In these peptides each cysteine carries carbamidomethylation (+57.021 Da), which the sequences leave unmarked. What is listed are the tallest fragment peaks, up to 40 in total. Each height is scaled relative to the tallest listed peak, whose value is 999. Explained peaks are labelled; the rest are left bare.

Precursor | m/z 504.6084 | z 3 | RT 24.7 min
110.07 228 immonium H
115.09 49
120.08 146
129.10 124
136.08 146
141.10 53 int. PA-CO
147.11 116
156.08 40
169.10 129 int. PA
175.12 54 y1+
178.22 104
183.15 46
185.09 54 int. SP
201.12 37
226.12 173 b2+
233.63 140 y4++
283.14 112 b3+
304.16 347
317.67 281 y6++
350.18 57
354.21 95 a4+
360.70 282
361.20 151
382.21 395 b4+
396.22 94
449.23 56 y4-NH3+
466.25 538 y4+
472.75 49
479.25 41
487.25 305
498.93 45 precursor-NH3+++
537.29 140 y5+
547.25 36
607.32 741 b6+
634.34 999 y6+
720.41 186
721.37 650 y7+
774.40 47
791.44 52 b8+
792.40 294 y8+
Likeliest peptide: PQGVPQLASPAPGHR - 0.99
Chemical formula: C66H106N22O19 | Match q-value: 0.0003 | Precursor neutral mass: 1510.803 Da | Residues whose order the peaks leave open: P1-Q2, P5-Q6, P12-H14

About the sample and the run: The sample: run type: standard; material: synthetic tryptic peptide pool. Fragmentation by HCD; spectra measured on Orbitrap Fusion ETD. The peptides are synthetic standards.